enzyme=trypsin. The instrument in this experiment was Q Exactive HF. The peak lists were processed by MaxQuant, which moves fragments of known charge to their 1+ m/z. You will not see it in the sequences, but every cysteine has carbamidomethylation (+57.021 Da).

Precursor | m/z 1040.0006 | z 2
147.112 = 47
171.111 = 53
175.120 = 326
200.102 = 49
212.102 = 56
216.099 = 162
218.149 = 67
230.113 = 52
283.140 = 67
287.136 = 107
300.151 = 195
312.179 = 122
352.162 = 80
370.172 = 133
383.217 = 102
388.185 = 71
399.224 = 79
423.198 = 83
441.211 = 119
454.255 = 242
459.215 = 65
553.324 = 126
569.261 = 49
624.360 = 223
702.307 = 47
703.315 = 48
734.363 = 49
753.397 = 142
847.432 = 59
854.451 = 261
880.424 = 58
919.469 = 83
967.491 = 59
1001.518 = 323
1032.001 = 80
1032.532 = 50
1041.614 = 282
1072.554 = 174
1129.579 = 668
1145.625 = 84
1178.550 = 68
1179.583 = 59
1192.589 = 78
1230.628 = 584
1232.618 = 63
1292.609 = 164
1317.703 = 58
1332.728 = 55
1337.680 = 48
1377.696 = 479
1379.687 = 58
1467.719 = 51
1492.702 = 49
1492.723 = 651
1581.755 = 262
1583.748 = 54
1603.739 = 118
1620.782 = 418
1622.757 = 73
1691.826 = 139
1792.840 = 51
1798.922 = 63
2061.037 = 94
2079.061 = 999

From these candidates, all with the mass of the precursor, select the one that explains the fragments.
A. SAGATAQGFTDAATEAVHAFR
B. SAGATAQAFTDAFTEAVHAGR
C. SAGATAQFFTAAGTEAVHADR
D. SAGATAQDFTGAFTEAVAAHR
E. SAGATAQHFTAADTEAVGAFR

Answer: D
A count of matched b and y ions gives 11 for A, 9 for B, 10 for C, 20 for D and 9 for E.

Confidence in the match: 99%
Annotated peaks:
y1 175.120
int. AQ 200.102
int. GAT-H2O 212.102
b3 216.099
int. GAT 230.113
b4 287.136
y2 312.179
b5-H2O 370.172
y3 383.217
b5 388.185
b6-H2O 441.211
y4 454.255
y5 553.324
y6 624.360
b8 702.307
y7 753.397
y8 854.451
y9 1001.518
y10 1072.554
y11 1129.579
y12 1230.628
y13 1377.696
y14 1492.723
y15-NH3 1603.739
y15 1620.782
y16 1691.826